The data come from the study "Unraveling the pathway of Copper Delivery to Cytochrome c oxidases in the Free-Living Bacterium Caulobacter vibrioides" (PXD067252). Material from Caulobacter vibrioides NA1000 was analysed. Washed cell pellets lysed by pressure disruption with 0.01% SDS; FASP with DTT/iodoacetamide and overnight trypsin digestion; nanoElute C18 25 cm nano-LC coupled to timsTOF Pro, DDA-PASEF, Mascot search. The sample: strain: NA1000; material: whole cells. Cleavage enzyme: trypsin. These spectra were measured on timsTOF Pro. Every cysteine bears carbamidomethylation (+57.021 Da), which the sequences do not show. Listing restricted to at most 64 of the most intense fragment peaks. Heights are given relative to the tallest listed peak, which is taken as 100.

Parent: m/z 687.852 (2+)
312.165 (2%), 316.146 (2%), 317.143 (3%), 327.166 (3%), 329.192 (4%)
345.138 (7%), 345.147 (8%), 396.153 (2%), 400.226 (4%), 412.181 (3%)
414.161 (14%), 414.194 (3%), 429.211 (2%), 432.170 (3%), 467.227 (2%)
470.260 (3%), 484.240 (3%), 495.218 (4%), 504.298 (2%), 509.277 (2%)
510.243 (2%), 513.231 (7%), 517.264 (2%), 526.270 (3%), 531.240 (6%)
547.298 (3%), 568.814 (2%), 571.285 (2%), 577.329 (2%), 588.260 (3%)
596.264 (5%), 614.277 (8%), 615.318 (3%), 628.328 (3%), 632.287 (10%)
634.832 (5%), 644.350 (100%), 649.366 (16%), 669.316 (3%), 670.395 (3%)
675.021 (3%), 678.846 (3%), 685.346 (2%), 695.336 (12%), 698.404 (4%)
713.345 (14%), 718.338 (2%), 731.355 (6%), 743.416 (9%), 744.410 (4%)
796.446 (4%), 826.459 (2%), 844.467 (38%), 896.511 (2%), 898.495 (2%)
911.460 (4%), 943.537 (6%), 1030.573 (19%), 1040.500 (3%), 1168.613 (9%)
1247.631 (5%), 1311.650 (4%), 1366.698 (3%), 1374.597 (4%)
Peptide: DAGTSVTVPFAPGR
Assignment confidence: 0.99
Modified residues: none | Formula: C60H95N17O20 | Theoretical neutral mass: 1373.6939 Da | Source protein: Catalase-peroxidase (katG, O31066) | Species: Caulobacter vibrioides | Neutral mass: 1373.689 Da
Fragment annotation: 312.165 = y(3)-NH3, 317.143 = a(4), 329.192 = y(3), 345.138 = b(4), 400.226 = y(4), 414.161 = b(5)-H2O, 432.170 = b(5), 513.231 = b(6)-H2O, 531.240 = b(6), 547.298 = y(5), 614.277 = b(7)-H2O, 632.287 = b(7), 644.350 = y(6), 678.846 = precursor-H2O²⁺, 713.345 = b(8)-H2O, 731.355 = b(8), 743.416 = y(7), 826.459 = y(8)-H2O, 844.467 = y(8), 943.537 = y(9), 1030.573 = y(10)
Further peaks fit a co-eluting peptide: ALRPM(ox)LPTKEDFPYTIR/3 at m/z 688.70, with 649.366 = y(5), 698.404 = b(6), 911.460 = y(7), 1040.500 = y(8), 1366.698 = y(11)